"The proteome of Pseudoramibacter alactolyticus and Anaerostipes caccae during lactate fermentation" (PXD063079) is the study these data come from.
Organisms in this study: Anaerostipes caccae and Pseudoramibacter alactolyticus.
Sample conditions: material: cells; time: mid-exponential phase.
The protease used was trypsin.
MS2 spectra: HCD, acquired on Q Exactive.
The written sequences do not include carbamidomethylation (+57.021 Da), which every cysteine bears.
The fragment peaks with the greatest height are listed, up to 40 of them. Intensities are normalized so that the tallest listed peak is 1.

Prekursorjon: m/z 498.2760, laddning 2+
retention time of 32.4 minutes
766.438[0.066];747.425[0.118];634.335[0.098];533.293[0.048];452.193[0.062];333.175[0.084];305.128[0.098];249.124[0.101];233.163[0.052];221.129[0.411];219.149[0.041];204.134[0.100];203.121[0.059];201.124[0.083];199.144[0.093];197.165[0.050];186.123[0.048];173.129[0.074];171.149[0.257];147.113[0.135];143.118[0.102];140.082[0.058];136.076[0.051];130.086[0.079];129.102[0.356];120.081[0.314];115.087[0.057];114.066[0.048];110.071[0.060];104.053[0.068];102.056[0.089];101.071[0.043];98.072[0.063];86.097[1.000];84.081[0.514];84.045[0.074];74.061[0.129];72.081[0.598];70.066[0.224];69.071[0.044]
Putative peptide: TFLTSIEGK (99%)
Mods: none
Calculated mass: 994.5335 Da
Precursor error: +3.9 ppm
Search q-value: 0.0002
Precursor neutral mass: 994.537 Da
Residues the ladder does not order: T1-F2, S5-I6
Assigned peaks:
| m/z | ion |
|---|---|
| 74.061 | a1 |
| 84.045 | imm(E-H2O) |
| 84.081 | imm(K-NH3) |
| 86.097 | imm(L/I) |
| 102.056 | imm(E) |
| 120.081 | imm(F) |
| 129.102 | y1-H2O |
| 130.086 | y1-NH3 |
| 147.113 | y1 |
| 173.129 | int SI-CO |
| 186.123 | y2-H2O |
| 201.124 | int SI |
| 204.134 | y2 |
| 221.129 | a2 |
| 249.124 | b2 |
| 333.175 | y3 |
| 533.293 | y5 |
| 634.335 | y6 |
| 747.425 | y7 |